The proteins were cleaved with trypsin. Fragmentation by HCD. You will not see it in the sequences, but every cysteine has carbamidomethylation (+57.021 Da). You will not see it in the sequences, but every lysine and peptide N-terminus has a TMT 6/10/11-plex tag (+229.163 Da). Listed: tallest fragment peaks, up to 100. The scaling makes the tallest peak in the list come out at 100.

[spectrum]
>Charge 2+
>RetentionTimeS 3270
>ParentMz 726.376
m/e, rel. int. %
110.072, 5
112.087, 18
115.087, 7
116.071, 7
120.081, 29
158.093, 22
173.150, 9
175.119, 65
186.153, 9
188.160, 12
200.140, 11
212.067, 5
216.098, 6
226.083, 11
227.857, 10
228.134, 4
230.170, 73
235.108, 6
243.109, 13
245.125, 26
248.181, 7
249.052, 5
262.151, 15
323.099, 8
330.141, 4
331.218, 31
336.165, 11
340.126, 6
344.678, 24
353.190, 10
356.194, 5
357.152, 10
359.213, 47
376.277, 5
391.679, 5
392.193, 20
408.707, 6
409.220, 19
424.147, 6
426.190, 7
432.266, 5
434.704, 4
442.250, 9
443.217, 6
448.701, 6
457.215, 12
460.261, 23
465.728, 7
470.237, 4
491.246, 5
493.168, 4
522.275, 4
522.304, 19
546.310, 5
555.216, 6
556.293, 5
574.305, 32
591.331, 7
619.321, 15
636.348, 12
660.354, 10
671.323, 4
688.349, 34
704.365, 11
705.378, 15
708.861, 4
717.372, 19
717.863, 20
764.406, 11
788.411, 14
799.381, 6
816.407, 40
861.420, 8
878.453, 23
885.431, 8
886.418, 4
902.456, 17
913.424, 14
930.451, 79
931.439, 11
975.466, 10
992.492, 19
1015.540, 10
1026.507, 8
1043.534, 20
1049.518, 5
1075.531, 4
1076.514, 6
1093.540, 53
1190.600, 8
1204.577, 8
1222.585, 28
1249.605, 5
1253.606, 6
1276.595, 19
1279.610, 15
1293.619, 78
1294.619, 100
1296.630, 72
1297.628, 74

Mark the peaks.
112.087: Imm-R-17
120.081: Imm-F
158.093: y1-17
175.119: y1
200.140: internal NI-28
216.098: internal TN
228.134: internal NI
230.170: whole tag
235.108: internal FS
243.109: internal NQ
245.125: y2-17
262.151: y2
330.141: internal TNN
331.218: a1
356.194: internal QNI
357.152: internal NNQ
359.213: b1
392.193: y3-17
409.220: y3
432.266: a2
442.250: b2-18
460.261: b2
470.237: internal NQNI
522.304: y4
546.310: a3
556.293: b3-18
574.305: b3
619.321: y5-17
636.348: y5
660.354: a4
671.323: b4-17
688.349: b4
717.372: parent-18^2
717.863: parent-17^2
764.406: y6
788.411: a5
799.381: b5-17
816.407: b5
861.420: y7-17
878.453: y7
902.456: a6
913.424: b6-17
930.451: b6
975.466: y8-17
992.492: y8
1015.540: a7
1026.507: b7-17
1043.534: b7
1075.531: y9-18
1076.514: y9-17
1093.540: y9
1190.600: b8

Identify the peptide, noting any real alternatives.
ETNNQNIFSR, 0.99

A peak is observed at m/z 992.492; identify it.
m/z 992.492: y8, the last 8 residues (NNQNIFSR), charge 1+.

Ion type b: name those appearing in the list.
b1, b2, b3, b4, b5, b6, b7 and b8.

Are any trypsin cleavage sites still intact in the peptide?
No site was missed.